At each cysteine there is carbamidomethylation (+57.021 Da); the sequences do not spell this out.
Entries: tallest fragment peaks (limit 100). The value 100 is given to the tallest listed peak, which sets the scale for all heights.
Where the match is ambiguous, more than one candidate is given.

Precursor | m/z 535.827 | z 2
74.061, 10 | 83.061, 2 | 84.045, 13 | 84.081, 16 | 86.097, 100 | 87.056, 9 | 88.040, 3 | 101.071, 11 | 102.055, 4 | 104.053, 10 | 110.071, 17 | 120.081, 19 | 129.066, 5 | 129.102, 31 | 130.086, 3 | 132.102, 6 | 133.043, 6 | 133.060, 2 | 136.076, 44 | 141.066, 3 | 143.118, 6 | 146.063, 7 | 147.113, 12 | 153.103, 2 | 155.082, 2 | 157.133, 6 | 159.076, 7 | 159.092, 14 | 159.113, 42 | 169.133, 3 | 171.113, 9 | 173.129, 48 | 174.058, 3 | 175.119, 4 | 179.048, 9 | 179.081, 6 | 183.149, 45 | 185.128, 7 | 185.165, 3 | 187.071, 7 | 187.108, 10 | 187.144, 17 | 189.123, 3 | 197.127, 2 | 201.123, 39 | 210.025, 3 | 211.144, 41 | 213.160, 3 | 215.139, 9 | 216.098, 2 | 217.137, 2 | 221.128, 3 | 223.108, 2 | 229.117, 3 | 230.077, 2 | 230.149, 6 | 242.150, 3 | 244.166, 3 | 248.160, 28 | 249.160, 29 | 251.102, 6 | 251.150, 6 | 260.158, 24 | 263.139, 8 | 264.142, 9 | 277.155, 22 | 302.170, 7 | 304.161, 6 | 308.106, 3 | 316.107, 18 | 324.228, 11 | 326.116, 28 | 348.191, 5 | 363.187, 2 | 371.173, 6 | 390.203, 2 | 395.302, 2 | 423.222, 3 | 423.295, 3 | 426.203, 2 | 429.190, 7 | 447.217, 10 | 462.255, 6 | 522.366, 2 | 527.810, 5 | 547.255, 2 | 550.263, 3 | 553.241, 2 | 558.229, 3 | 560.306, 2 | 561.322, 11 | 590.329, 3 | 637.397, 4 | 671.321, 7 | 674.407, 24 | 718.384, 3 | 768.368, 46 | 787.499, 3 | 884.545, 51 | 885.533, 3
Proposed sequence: SVPLIVVDTK
Confidence: 99%
Could also be: nothing close
Molecular formula: C49H87N11O15 | Calculated mass: 1069.6383 Da | Bonds covered: 8 of 9 | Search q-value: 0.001 | Protein match: Coatomer subunit alpha (NEMVEDRAFT_v1g187173, A7S9A4) | Taxon: Nematostella vectensis | Precursor neutral mass: 1069.639 Da
Peaks accounted for: 74.061 imm(T), 84.081 imm(K-NH3), 86.097 imm(L/I), 88.040 imm(D), 129.102 y1-H2O, 130.086 y1-NH3, 147.113 y1, 159.113 a2, 187.108 b2, 230.149 y2-H2O, 248.160 y2, 324.228 PLI internal, 363.187 y3, 423.295 VPLI internal, 462.255 y4, 522.366 PLIVV internal, 561.322 y5, 674.407 y6, 787.499 y7, 884.545 y8

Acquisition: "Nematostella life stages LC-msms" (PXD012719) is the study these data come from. Sample from Nematostella vectensis. Proteins were cut into peptides with trypsin. Spectra were acquired on Q Exactive. Charge deconvolution was applied to those fragments whose charge was readable.